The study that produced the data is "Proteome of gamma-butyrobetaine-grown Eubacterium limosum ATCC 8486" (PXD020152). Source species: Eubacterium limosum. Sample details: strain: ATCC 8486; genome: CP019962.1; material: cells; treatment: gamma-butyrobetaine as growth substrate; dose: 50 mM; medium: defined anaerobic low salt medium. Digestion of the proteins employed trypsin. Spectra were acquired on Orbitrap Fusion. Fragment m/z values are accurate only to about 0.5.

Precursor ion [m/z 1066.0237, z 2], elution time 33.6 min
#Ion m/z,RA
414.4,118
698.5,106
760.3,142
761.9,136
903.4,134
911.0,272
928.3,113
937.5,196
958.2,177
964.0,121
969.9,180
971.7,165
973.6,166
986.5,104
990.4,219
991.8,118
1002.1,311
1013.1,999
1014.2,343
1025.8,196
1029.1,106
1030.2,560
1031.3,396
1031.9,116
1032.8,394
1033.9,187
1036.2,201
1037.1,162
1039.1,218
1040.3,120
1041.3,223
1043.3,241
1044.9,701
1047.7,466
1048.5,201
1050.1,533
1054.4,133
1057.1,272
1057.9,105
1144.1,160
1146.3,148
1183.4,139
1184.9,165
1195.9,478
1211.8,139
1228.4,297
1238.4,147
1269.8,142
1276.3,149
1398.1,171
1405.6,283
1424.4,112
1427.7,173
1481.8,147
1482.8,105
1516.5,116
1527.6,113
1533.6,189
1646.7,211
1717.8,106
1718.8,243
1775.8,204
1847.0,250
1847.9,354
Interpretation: HFAEIQEMIESSSLDAPVK (99%)
Mods: none
Monoisotopic mass: 2130.0303 Da
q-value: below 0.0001
Neutral mass: 2130.033 Da
Stretches of unproven order: H1-F2, E7-M8, S11-D15, A16-K19
Ion assignments:
y4 414.4
y9 903.4
b8 986.5
y10 1032.8
y10 isotope 1033.9
parent-H2O^2 1057.1
b10 1228.4
y13 1405.6
y14 1533.6
y15 1646.7
b15 1717.8
y16 1775.8
y17 1847.0
y17 isotope 1847.9